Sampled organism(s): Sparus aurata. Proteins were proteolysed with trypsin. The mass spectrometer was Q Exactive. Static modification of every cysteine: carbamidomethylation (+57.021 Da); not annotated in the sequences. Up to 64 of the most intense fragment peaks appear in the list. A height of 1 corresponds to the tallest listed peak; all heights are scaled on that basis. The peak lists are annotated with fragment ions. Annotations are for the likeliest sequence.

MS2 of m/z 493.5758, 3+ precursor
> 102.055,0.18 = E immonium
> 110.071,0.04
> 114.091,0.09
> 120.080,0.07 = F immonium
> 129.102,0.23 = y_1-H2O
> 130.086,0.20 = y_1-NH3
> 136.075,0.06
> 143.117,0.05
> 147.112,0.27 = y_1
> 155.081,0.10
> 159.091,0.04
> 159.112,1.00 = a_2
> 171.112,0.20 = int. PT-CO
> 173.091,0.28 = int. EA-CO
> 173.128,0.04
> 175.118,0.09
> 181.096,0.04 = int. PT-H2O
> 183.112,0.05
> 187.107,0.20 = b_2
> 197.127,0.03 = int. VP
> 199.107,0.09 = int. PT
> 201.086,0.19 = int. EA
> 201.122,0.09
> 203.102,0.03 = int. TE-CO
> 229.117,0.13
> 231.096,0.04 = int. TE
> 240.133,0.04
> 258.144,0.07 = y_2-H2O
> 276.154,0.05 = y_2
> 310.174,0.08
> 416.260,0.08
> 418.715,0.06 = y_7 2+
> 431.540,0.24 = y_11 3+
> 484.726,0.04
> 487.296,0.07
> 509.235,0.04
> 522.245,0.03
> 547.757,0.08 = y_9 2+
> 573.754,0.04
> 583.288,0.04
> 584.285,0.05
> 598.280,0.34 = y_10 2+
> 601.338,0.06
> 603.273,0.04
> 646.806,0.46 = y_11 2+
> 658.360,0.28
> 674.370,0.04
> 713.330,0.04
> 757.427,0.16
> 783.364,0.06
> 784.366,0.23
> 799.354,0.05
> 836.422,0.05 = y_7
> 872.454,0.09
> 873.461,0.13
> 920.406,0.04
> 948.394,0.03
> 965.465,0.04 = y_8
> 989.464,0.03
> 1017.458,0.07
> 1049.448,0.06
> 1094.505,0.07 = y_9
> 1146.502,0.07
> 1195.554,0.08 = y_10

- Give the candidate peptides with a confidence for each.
  SVPTEEARDFAEK
P(correct): 99%